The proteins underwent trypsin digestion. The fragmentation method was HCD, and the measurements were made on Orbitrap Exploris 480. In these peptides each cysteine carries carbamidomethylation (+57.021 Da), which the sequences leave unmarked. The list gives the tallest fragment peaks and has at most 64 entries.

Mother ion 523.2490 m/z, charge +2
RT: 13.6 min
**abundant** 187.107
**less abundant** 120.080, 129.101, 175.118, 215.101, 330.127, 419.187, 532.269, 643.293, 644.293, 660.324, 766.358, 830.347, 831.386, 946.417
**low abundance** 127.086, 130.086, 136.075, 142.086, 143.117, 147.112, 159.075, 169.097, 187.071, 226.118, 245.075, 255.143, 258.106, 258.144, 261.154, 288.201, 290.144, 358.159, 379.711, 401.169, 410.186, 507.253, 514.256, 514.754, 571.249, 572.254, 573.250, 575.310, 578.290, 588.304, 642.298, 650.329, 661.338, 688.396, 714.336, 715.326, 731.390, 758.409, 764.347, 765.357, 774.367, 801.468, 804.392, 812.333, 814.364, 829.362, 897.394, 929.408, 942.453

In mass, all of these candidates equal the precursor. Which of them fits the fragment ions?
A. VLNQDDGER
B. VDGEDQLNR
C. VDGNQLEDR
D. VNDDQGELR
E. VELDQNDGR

C fits best. In terms of matched b and y ions, the counts are 2 for A, 6 for B, 9 for C, 3 for D and 3 for E.

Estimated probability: 99%
Labelled peaks: y1 175.118, y2 290.144, y3 419.187, y4 532.269, y5 660.324, y6 774.367, y7 831.386, y8 946.417, b2 215.101, y4-H2O 514.256, y7-NH3 814.364, a2 187.107, internal-ED 245.075, internal-LED 358.159